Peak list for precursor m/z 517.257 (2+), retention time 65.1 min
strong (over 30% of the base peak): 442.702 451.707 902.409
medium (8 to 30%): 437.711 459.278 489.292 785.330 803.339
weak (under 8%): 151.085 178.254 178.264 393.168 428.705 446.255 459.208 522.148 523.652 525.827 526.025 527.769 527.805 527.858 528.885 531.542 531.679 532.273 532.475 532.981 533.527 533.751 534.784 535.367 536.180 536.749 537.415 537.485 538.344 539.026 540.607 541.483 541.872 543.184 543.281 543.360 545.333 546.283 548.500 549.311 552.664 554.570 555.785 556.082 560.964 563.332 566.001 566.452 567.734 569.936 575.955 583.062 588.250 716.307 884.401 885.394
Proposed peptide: MPVMEQSVL
Confidence in the match: 0.98
PTMs: none | Backbone bonds with an ion: 5 of 8 | Organism: Homo sapiens
Fragment ions: 446.255: y_4+, 459.208: b_4+, 588.250: b_5+, 716.307: b_6+, 785.330: b_7-H2O+, 803.339: b_7+, 884.401: b_8-H2O+, 902.409: b_8+

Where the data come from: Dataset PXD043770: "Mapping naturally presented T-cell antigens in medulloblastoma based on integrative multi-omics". The sample is from Homo sapiens. Experimental condition: material: brain tumor tissue; clinical group: medulloblastoma; extract: HLA class I immunoprecipitation (W6/32). Was there a digestion step? No, the peptides were measured without protease treatment. Recorded with CID fragmentation (instrument: Orbitrap Fusion Lumos).